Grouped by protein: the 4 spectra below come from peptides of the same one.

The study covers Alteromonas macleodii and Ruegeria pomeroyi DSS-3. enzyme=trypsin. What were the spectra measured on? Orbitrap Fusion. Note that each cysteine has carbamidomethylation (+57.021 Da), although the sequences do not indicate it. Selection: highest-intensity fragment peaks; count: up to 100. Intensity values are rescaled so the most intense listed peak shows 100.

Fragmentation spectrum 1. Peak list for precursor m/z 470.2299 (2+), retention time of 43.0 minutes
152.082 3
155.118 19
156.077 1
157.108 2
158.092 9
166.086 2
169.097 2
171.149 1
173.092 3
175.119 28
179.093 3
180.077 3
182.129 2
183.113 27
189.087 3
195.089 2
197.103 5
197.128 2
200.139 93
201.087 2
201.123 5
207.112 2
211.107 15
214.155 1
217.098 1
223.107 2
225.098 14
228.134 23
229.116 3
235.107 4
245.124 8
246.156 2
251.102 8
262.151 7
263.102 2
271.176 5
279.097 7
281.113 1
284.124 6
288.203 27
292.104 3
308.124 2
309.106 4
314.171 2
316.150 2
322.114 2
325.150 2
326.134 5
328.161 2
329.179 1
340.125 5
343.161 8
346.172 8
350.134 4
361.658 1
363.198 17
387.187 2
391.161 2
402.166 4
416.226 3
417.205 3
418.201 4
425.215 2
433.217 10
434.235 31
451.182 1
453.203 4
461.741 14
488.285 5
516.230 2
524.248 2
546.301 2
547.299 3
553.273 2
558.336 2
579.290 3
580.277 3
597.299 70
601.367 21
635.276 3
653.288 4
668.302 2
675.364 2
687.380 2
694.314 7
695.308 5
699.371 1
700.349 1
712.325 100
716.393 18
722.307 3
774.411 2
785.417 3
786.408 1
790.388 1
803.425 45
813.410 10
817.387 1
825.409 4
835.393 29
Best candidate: NLDYATSR
Chance of being right: 99%
Other possibilities: none in contention
What each peak is: 157.108 -> y1-H2O | 158.092 -> y1-NH3 | 173.092 -> internal AT | 175.119 -> y1 | 189.087 -> internal TS | 200.139 -> a2 | 201.123 -> internal LD-CO | 207.112 -> internal YA-CO | 211.107 -> b2-NH3 | 228.134 -> b2 | 229.116 -> internal LD | 235.107 -> internal YA | 245.124 -> y2-NH3 | 251.102 -> internal DY-CO | 262.151 -> y2 | 279.097 -> internal DY | 325.150 -> b3-H2O | 326.134 -> b3-NH3 | 343.161 -> b3 | 346.172 -> y3-NH3 | 350.134 -> internal DYA | 363.198 -> y3 | 416.226 -> y4-H2O | 417.205 -> y4-NH3 | 434.235 -> y4 | 451.182 -> internal DYAT | 579.290 -> y5-H2O | 580.277 -> y5-NH3 | 597.299 -> y5 | 694.314 -> y6-H2O | 712.325 -> y6 | 825.409 -> y7
Probable second peptide in the scan: HSDIAELR, 2+, precursor 470.75. Ions: 225.098 -> b2 | 288.203 -> y2 | 340.125 -> b3 | 488.285 -> y4 | 524.248 -> b5 | 601.367 -> y5 | 653.288 -> b6 | 716.393 -> y6 | 803.425 -> y7

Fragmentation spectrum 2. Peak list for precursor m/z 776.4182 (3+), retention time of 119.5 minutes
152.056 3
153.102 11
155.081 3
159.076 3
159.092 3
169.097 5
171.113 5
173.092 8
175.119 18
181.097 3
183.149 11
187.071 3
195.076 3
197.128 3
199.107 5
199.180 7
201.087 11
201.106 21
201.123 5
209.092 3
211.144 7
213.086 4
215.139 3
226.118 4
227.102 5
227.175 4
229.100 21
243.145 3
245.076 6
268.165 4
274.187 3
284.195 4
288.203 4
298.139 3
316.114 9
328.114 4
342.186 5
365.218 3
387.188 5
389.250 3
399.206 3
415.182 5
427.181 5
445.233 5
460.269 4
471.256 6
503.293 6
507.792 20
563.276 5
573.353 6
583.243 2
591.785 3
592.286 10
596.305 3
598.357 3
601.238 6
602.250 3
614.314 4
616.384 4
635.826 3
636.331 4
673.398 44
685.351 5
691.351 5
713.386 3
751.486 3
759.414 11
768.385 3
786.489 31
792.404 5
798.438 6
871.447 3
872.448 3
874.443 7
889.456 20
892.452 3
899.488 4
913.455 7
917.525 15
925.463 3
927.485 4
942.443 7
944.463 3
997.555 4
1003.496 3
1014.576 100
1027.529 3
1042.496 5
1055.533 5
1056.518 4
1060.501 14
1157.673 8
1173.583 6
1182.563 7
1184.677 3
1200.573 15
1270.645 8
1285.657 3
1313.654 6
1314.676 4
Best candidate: AEDVKAALDETGLPMLGLNTIR
Chance of being right: 90%
Other possibilities: none in contention
What each peak is: 159.076 -> internal TG | 171.113 -> internal GL | 173.092 -> a2 | 175.119 -> y1 | 183.149 -> internal LP-CO | 197.128 -> internal TI-H2O | 201.087 -> b2 | 201.106 -> internal PM-CO | 211.144 -> internal LP | 215.139 -> internal TI | 229.100 -> internal PM | 243.145 -> y4-H2O++ | 245.076 -> internal ED | 268.165 -> internal GLP | 284.195 -> internal LGL | 288.203 -> y2 | 316.114 -> b3 | 342.186 -> internal LPM | 387.188 -> a4 | 389.250 -> y3 | 399.206 -> internal GLPM | 415.182 -> b4 | 503.293 -> y4 | 507.792 -> y9++ | 563.276 -> b11-H2O++ | 591.785 -> b12-H2O++ | 596.305 -> b6-H2O | 614.314 -> b6 | 673.398 -> y6 | 685.351 -> b7 | 786.489 -> y7 | 798.438 -> b8 | 913.455 -> b9 | 917.525 -> y8 | 997.555 -> y9-NH3 | 1014.576 -> y9 | 1042.496 -> b10 | 1182.563 -> b12-H2O | 1184.677 -> y11 | 1200.573 -> b12 | 1285.657 -> a13 | 1313.654 -> b13

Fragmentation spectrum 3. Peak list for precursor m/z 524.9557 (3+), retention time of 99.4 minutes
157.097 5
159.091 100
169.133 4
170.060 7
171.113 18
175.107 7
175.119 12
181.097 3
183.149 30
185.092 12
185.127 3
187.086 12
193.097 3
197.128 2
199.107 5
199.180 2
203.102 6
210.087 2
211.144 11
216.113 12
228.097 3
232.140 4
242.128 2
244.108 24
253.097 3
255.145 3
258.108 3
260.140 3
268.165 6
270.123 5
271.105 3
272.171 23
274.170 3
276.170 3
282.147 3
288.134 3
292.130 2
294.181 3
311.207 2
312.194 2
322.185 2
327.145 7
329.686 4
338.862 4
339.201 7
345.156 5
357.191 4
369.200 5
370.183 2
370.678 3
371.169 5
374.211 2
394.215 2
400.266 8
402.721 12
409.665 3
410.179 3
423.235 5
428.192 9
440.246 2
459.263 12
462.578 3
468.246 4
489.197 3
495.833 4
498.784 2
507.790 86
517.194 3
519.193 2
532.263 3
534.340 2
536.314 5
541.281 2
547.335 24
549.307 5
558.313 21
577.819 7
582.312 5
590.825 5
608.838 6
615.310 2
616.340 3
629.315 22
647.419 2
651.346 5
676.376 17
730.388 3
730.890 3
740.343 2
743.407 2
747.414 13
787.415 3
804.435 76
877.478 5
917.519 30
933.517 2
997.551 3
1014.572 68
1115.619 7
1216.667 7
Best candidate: LGWTTPLGAEFKPR
Chance of being right: 99%
Other possibilities: none in contention
What each peak is: 159.091 -> Imm-W | 171.113 -> b2 | 175.107 -> internal TT-CO | 175.119 -> y1 | 181.097 -> internal TP-H2O | 183.149 -> internal PL-CO | 185.092 -> internal TT-H2O | 199.107 -> internal TP | 203.102 -> internal TT | 211.144 -> internal PL | 216.113 -> internal GW-CO | 244.108 -> internal GW | 255.145 -> y2-NH3 | 258.108 -> internal GAE | 260.140 -> internal WT-CO | 268.165 -> internal PLG | 270.123 -> internal WT-H2O | 272.171 -> y2 | 274.170 -> y4++ | 276.170 -> internal FK | 288.134 -> internal WT | 294.181 -> internal TPL-H2O | 312.194 -> internal TPL | 327.145 -> internal GWT-H2O | 329.686 -> y5-H2O++ | 339.201 -> internal PLGA | 345.156 -> internal GWT | 357.191 -> b3 | 374.211 -> y6++ | 400.266 -> y3 | 402.721 -> y7++ | 459.263 -> y8++ | 468.246 -> internal PLGAE | 498.784 -> y9-H2O++ | 507.790 -> y9++ | 541.281 -> b5-H2O | 547.335 -> y4 | 549.307 -> y10-H2O++ | 558.313 -> y10++ | 608.838 -> y11++ | 615.310 -> internal PLGAEF | 651.346 -> b12++ | 676.376 -> y5 | 730.388 -> y13++ | 730.890 -> y13++ iso1 | 747.414 -> y6 | 787.415 -> y7-NH3 | 804.435 -> y7 | 917.519 -> y8 | 997.551 -> y9-NH3 | 1014.572 -> y9 | 1115.619 -> y10 | 1216.667 -> y11

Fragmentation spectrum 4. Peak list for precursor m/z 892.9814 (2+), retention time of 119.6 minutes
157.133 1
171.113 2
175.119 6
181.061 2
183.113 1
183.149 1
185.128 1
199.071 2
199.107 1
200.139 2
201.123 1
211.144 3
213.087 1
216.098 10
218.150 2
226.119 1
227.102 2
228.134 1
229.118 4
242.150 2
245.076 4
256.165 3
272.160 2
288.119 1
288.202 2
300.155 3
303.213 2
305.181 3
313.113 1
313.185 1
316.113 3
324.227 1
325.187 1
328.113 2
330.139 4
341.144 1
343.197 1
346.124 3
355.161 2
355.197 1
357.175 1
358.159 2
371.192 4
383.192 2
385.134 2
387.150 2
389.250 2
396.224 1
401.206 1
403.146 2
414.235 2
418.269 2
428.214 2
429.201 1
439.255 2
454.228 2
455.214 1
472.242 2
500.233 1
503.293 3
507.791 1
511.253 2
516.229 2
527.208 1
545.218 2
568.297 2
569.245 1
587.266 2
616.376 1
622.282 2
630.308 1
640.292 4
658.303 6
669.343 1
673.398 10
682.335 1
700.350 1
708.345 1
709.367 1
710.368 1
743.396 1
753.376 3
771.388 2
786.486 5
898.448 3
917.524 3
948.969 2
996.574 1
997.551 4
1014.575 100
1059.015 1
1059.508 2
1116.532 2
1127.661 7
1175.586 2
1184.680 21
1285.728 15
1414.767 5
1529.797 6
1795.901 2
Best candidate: AALDETGLPMLGLNTIR
Chance of being right: 99%
Other possibilities: none in contention
What each peak is: 157.133 -> internal AL-CO | 171.113 -> internal GL | 175.119 -> y1 | 183.149 -> internal LP-CO | 185.128 -> internal AL | 200.139 -> internal LN-CO | 201.123 -> internal LD-CO | 211.144 -> internal LP | 228.134 -> internal LN | 229.118 -> internal LD | 245.076 -> internal DE | 256.165 -> b3 | 272.160 -> internal TGL | 288.119 -> internal ETG | 288.202 -> y2 | 300.155 -> internal ALD | 328.113 -> internal DET-H2O | 343.197 -> a4 | 346.124 -> internal DET | 358.159 -> internal LDE | 371.192 -> b4 | 389.250 -> y3 | 401.206 -> internal ETGL | 403.146 -> internal DETG | 429.201 -> internal ALDE | 472.242 -> a5 | 500.233 -> b5 | 503.293 -> y4 | 507.791 -> y9++ | 616.376 -> y5 | 630.308 -> a7 | 640.292 -> b7-H2O | 658.303 -> b7 | 673.398 -> y6 | 743.396 -> a8 | 753.376 -> b8-H2O | 771.388 -> b8 | 786.486 -> y7 | 917.524 -> y8 | 997.551 -> y9-NH3 | 1014.575 -> y9 | 1127.661 -> y10 | 1184.680 -> y11 | 1285.728 -> y12 | 1414.767 -> y13 | 1529.797 -> y14
Probable second peptide in the scan: SQNLDGYTPEQIFERGEYELSAK, 3+, precursor 892.09. Ions: 216.098 -> b2 | 218.150 -> y2 | 305.181 -> y3 | 330.139 -> b3 | 418.269 -> y4 | 710.368 -> y6

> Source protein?
Hydroxypyruvate isomerase, putative (SPO2563, Q5LQC9, Ruegeria pomeroyi).

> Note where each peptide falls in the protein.
AEDVKAALDETGLPMLGLNTIR (42-63), AALDETGLPMLGLNTIR (47-63), NLDYATSR (119-126), LGWTTPLGAEFKPR (222-235).

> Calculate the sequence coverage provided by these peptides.
Of 251 residues, they cover 44 (18%).